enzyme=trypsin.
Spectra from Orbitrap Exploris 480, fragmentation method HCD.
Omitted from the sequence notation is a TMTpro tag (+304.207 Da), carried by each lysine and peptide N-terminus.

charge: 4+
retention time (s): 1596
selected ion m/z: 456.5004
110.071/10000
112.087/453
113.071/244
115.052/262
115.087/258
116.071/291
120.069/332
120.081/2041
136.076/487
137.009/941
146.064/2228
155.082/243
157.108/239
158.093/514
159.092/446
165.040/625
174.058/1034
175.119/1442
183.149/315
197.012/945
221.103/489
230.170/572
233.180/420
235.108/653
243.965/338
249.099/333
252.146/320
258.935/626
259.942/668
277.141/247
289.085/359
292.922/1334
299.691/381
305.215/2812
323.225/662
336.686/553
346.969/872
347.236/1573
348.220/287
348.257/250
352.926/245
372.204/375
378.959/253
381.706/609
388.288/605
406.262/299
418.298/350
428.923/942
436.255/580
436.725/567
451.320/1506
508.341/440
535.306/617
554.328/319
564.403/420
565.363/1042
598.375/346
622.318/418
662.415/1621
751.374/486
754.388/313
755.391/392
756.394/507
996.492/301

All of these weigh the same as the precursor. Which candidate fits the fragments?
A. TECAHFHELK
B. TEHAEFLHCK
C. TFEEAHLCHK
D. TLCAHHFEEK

The answer is B. Matched fragment ions of the b and y series: 4 for A, 7 for B, 2 for C and 4 for D.

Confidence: confident
Matched peaks: y1 +K (451.320), y2 +C (554.328), b1 +T (406.262), b2 +E (535.306), b3++ +H (336.686), b4++ +A (372.204), b5++ +E (436.725), imm H (110.071), imm F (120.081), cleaved tag (305.215)